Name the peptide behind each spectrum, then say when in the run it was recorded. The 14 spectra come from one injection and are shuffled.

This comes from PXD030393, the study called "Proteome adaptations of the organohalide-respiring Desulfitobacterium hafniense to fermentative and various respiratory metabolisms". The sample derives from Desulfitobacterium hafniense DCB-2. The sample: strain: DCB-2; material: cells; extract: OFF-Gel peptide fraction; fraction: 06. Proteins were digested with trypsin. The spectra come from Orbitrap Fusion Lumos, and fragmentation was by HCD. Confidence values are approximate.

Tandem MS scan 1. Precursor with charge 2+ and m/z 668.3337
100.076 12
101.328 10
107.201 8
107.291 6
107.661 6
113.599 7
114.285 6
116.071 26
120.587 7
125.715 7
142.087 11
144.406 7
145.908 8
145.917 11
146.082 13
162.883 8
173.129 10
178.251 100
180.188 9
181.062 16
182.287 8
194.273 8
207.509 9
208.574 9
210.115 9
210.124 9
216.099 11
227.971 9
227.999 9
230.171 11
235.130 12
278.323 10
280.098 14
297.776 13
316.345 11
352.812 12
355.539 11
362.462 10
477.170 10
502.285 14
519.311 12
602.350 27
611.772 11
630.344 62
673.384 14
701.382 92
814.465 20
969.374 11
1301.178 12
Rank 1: (tmt)-GASGQAIQNM(ox)N
Reliability: 99%
Peak annotations: y2-CH4SO = 216.099, whole tag = 230.171, y2 = 280.098, b4 = 502.285, a5 = 602.350, b5 = 630.344, a6 = 673.384, b6 = 701.382, b7 = 814.465
RT (min): 48.6

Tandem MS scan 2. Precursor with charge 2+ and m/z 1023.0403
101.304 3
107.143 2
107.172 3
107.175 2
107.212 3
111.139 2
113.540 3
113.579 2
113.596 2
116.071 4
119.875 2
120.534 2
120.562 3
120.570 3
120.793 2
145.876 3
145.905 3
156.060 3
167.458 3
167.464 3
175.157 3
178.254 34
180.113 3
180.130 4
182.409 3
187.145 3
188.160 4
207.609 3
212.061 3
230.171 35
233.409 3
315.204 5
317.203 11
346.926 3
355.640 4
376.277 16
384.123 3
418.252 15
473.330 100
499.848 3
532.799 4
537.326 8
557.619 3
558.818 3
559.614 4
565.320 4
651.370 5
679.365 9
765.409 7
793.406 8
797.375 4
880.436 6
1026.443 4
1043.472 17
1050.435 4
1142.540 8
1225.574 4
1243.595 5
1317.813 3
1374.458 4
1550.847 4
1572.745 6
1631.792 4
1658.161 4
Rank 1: (tmt)-STFNNSM(diox)VTITDPK(tmt)
Reliability: 90%
Peak annotations: whole tag = 230.171, b1 = 317.203, y1 = 376.277, b2 = 418.252, y2 = 473.330, a3 = 537.326, b3 = 565.320, a4 = 651.370, b4 = 679.365, a5 = 765.409, b5 = 793.406, b6 = 880.436, b7-NH3 = 1026.443, b7 = 1043.472, b8 = 1142.540, b9-H2O = 1225.574, b9 = 1243.595, b12 = 1572.745
RT (min): 81.3

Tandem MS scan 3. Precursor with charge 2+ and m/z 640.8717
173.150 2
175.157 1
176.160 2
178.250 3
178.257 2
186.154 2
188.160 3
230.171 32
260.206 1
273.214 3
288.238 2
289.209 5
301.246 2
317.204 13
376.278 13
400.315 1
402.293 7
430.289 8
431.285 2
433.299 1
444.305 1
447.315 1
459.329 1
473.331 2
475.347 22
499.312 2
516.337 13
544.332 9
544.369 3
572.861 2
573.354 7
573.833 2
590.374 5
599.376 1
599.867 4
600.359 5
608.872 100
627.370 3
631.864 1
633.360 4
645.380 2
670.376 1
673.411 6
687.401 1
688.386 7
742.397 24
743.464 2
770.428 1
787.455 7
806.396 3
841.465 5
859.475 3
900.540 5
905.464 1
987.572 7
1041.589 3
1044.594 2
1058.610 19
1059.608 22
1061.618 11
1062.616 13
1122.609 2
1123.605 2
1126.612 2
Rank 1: (tmt)-SLNM(ox)DVK(tmt)
Reliability: 99%
Peak annotations: whole tag = 230.171, a1 = 289.209, b1 = 317.204, y1 = 376.278, a2 = 402.293, b2 = 430.289, y2 = 475.347, a3 = 516.337, b3 = 544.332, y3-NH3 = 573.354, y3 = 590.374, precursor-CH4SO++ = 608.872, b4-CH4SO = 627.370, precursor-H2O++ = 631.864, y4-CH4SO = 673.411, b5-CH4SO = 742.397, y5-CH4SO = 787.455, b5 = 806.396, b6-CH4SO = 841.465, y6-CH4SO = 900.540, b6 = 905.464
RT (min): 63.9

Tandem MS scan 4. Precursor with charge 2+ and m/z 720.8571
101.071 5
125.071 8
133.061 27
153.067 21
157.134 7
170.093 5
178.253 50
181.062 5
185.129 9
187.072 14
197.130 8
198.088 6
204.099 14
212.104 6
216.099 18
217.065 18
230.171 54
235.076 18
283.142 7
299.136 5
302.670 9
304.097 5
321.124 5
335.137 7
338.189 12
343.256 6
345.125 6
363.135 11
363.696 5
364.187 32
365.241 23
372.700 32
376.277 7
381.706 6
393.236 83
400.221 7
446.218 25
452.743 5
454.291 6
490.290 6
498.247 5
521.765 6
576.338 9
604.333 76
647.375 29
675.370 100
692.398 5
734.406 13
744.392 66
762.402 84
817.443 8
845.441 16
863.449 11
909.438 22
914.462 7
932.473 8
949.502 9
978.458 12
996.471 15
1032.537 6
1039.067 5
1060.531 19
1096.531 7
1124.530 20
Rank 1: (tmt)-YPNASM(ox)SQLAN
Reliability: 99%
Peak annotations: imm Q = 101.071, y1 = 133.061, internal LA-CO = 157.134, internal LA = 185.129, y2-NH3 = 187.072, internal SQ-H2O = 198.088, y2 = 204.099, internal PN = 212.104, internal SQ = 216.099, internal SM(ox)-H2O = 217.065, whole tag = 230.171, internal SM(ox) = 235.076, internal PNA = 283.142, internal M(ox)SQ-H2O = 345.125, internal M(ox)SQ = 363.135, a1 = 365.241, b1 = 393.236, internal SQLA = 400.221, b2 = 490.290, a3 = 576.338, b3 = 604.333, a4 = 647.375, b4 = 675.370, a5 = 734.406, b5-H2O = 744.392, b5 = 762.402, b6-CH4SO = 845.441, b6 = 909.438, b7-CH4SO = 932.473, b7-H2O = 978.458, b7 = 996.471, b8-CH4SO = 1060.531, a8 = 1096.531, b8 = 1124.530
RT (min): 67.4

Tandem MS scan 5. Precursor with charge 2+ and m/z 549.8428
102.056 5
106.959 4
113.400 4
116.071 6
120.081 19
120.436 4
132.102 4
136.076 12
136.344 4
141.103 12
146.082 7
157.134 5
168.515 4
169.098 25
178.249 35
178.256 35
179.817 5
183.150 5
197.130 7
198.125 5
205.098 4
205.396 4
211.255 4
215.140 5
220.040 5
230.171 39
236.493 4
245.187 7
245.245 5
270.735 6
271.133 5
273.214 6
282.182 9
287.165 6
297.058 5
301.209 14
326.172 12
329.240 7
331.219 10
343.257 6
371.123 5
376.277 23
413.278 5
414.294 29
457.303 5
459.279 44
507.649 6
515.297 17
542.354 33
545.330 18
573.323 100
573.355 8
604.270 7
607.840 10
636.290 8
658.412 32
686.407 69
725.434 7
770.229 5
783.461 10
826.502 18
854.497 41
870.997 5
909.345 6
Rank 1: (tmt)-TQNLPALL
Reliability: 99%
Peak annotations: y1 = 132.102, whole tag = 230.171, y2 = 245.187, internal LPA = 282.182, b1 = 331.219, y4 = 413.278, b2 = 459.279, a3 = 545.330, b3 = 573.323, a4 = 658.412, b4 = 686.407, b5 = 783.461, a6 = 826.502, b6 = 854.497
RT (min): 106.0

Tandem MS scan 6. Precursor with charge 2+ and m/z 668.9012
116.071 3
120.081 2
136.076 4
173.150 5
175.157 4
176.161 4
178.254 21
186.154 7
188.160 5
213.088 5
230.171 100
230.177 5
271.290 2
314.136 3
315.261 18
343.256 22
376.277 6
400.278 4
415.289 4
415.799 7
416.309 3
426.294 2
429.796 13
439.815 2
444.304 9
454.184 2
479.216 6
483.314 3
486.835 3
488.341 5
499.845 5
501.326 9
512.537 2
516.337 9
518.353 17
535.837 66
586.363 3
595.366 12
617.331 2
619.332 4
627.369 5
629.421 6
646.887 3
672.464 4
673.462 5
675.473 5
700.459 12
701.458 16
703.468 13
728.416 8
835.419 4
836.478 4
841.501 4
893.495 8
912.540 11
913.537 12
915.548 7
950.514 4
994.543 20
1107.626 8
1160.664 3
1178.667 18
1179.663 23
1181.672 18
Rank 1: (tmt)-LTGK(tmt)PDTF
Reliability: 99%
Peak annotations: imm F = 120.081, whole tag = 230.171, internal PDT = 314.136, a1 = 315.261, b1 = 343.256, a2 = 416.309, b2-H2O = 426.294, b4++ = 429.796, b2 = 444.304, y4 = 479.216, b3-H2O = 483.314, b3 = 501.326, internal TGK(tmt) = 516.337, b6++ = 535.837, b7++ = 586.363, internal GK(tmt)PD = 627.369, y5 = 836.478, y6 = 893.495, y7 = 994.543
RT (min): 82.4

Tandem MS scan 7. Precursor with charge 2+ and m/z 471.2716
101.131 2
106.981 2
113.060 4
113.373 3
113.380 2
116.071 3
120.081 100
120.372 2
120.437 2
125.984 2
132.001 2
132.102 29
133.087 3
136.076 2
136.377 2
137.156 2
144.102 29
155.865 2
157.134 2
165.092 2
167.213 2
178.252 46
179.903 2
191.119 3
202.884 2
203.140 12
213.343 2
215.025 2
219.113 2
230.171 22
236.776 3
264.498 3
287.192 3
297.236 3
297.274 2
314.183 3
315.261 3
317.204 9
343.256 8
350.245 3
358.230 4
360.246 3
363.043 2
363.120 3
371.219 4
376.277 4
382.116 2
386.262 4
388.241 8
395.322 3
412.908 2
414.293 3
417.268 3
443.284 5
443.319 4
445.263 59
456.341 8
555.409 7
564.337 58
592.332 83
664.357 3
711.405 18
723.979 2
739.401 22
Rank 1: (tmt)-SAGFFAL
Reliability: 98%
Peak annotations: imm F = 120.081, y1 = 132.102, internal FA-CO = 191.119, y2 = 203.140, internal FA = 219.113, whole tag = 230.171, b1 = 317.204, a2 = 360.246, b2 = 388.241, a3 = 417.268, b3 = 445.263, a4 = 564.337, b4 = 592.332, a5 = 711.405, b5 = 739.401
RT (min): 115.1

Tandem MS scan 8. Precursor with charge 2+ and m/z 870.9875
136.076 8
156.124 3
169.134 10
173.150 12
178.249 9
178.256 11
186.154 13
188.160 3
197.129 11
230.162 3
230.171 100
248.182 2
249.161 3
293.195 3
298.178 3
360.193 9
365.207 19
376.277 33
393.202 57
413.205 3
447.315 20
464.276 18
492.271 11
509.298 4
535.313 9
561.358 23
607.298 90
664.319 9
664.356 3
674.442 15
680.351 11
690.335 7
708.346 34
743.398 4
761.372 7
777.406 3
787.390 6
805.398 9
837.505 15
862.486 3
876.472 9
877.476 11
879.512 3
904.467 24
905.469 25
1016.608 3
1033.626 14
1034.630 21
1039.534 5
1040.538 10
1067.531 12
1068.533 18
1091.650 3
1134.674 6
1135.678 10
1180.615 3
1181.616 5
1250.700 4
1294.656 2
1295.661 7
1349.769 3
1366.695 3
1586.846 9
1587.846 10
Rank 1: (tmt)-M(diox)VDTPVYLNAK(tmt)
Reliability: 90%
Peak annotations: imm Y = 136.076, internal PV-CO = 169.134, internal PV = 197.129, whole tag = 230.171, internal TPV = 298.178, internal PVY = 360.193, a1 = 365.207, y1 = 376.277, b1 = 393.202, internal VDTP = 413.205, y2 = 447.315, a2 = 464.276, b2 = 492.271, y3 = 561.358, b3 = 607.298, y4 = 674.442, a4 = 680.351, b4-H2O = 690.335, b4 = 708.346, a5 = 777.406, b5-H2O = 787.390, b5 = 805.398, y5 = 837.505, a6 = 876.472, b6 = 904.467, b6 isotope = 905.469, y7-NH3 = 1016.608, y7 = 1033.626, a7 = 1039.534, b7 = 1067.531, y8 = 1134.674, b8 = 1180.615, b9 = 1294.656
RT (min): 85.8

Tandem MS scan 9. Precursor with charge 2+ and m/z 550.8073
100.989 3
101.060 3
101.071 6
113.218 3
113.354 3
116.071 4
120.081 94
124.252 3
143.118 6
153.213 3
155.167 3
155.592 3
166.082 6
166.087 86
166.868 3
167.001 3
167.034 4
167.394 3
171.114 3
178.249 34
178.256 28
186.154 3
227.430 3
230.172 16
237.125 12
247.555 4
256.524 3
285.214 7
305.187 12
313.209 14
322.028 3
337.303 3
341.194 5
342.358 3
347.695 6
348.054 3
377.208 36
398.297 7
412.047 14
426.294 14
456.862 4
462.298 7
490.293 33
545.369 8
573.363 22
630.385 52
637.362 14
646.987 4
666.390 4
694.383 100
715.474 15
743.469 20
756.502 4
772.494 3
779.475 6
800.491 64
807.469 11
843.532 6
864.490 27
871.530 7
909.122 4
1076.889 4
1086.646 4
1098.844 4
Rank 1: (tmt)-M(ox)LFGLGAF
Reliability: 99%
Peak annotations: imm F = 120.081, internal GL-CO = 143.118, y1 = 166.087, internal GL = 171.114, whole tag = 230.172, y2 = 237.125, b1 = 377.208, b2-CH4SO = 426.294, a2 = 462.298, b2 = 490.293, b3-CH4SO = 573.363, b4-CH4SO = 630.385, b3 = 637.362, a4 = 666.390, b4 = 694.383, b5-CH4SO = 743.469, a5 = 779.475, b6-CH4SO = 800.491, b5 = 807.469, b6 = 864.490, b7-CH4SO = 871.530
RT (min): 123.5

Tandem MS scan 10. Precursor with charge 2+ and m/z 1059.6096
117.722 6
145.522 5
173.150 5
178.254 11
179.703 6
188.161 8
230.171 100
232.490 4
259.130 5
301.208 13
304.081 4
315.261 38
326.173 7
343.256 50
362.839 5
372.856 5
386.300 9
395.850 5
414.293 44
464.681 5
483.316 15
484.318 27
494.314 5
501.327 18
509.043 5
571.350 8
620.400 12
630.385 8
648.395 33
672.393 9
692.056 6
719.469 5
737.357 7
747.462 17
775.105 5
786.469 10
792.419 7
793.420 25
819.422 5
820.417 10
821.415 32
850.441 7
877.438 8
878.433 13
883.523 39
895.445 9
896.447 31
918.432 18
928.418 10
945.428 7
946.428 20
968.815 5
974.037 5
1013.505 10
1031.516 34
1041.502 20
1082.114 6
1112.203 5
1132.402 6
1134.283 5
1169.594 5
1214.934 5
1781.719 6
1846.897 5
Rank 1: (tmt)-AISFVPEVYPPQQGK(tmt)
Reliability: 99%
Peak annotations: whole tag = 230.171, b1 = 301.208, internal VPE = 326.173, a2 = 386.300, b2 = 414.293, b3-H2O = 483.316, b3 = 501.327, a4 = 620.400, b4-H2O = 630.385, b4 = 648.395, y4-NH3 = 672.393, a5 = 719.469, b5 = 747.462, y5 = 786.469, y6 = 883.523
RT (min): 102.4

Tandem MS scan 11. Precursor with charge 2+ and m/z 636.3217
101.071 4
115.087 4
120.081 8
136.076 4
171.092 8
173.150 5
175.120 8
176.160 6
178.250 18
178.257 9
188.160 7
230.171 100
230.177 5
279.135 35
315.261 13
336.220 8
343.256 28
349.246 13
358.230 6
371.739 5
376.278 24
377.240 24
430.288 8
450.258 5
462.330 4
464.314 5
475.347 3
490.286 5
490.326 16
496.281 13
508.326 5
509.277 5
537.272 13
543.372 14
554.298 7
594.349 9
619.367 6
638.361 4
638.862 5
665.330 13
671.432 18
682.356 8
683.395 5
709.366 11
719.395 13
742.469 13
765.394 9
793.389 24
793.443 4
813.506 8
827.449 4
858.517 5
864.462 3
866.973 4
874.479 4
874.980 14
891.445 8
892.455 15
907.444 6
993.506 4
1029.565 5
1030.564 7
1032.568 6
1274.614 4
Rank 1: (tmt)-FC(cam)QQVTPY
Reliability: 98%
Peak annotations: imm Q = 101.071, imm F = 120.081, imm Y = 136.076, whole tag = 230.171, y2 = 279.135, a1 = 349.246, b1 = 377.240, a2 = 509.277, b2 = 537.272, b3 = 665.330, a4 = 765.394, b4 = 793.389, a5 = 864.462, b5 = 892.455, b6 = 993.506
RT (min): 86.0

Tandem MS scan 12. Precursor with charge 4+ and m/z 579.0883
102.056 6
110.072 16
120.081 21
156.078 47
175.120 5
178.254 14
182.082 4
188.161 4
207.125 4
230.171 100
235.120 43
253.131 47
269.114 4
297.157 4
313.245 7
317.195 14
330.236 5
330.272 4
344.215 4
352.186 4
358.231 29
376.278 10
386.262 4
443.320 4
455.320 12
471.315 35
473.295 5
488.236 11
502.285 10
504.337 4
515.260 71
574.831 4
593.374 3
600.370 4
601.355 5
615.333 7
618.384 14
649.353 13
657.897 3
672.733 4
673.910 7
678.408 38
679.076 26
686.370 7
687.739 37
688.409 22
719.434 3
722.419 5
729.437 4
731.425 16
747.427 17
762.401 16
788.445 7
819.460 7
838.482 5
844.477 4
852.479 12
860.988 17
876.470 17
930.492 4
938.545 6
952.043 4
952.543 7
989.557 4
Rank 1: (tmt)-QLFEELK(tmt)DNQK(tmt)PH
Reliability: 99%
Peak annotations: imm E = 102.056, imm H = 110.072, imm F = 120.081, y1 = 156.078, whole tag = 230.171, y2-H2O = 235.120, y2 = 253.131, a1 = 330.236, b1 = 358.231, a2 = 443.320, b2 = 471.315, precursor-NH3++++ = 574.831, b3-H2O = 600.370, b3-NH3 = 601.355, b3 = 618.384, b7++ = 673.910, b11+++ = 687.739, y8++ = 719.434, b8-H2O++ = 722.419, internal EELK(tmt) = 729.437, b8++ = 731.425, b4 = 747.427, b9++ = 788.445, b5 = 876.470, b6 = 989.557
RT (min): 84.4

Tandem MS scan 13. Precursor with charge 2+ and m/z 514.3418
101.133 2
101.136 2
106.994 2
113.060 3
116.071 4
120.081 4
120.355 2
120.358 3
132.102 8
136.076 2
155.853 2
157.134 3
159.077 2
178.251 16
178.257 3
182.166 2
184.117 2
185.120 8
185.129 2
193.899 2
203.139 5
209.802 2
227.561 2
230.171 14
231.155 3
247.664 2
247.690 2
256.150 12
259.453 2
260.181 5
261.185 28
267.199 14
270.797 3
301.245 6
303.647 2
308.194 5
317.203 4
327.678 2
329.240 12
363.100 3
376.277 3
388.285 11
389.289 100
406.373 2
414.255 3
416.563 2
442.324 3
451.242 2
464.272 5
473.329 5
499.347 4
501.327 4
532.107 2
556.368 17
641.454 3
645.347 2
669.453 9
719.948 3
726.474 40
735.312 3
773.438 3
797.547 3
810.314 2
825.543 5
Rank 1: (tmt)-VLGGLGVAI
Reliability: 99%
Peak annotations: y1 = 132.102, y2-H2O = 185.129, y2 = 203.139, whole tag = 230.171, a1 = 301.245, b1 = 329.240, b2 = 442.324, b3 = 499.347, b4 = 556.368, a5 = 641.454, b5 = 669.453, b6 = 726.474, a7 = 797.547, b7 = 825.543
RT (min): 119.8

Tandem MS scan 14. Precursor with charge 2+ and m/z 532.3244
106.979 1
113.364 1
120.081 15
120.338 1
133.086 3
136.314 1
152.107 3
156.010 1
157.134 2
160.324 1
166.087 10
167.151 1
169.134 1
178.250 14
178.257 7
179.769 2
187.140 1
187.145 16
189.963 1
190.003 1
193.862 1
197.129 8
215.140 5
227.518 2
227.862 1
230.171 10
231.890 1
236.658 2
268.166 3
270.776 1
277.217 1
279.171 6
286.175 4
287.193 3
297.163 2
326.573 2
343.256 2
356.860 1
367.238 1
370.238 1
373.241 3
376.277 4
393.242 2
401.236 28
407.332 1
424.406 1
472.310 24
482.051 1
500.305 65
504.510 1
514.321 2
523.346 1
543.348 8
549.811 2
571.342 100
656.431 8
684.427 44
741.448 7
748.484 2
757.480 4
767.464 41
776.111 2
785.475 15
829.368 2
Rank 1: (tmt)-GNVALTLF
Reliability: 99%
Peak annotations: imm F = 120.081, y1 = 166.087, internal LT-CO = 187.145, internal LT-H2O = 197.129, internal LT = 215.140, whole tag = 230.171, internal ALT-H2O = 268.166, y2 = 279.171, internal ALT = 286.175, b1 = 287.193, a2 = 373.241, b2 = 401.236, a3 = 472.310, b3 = 500.305, a4 = 543.348, b4 = 571.342, a5 = 656.431, b5 = 684.427, a6 = 757.480, b6-H2O = 767.464, b6 = 785.475
RT (min): 117.1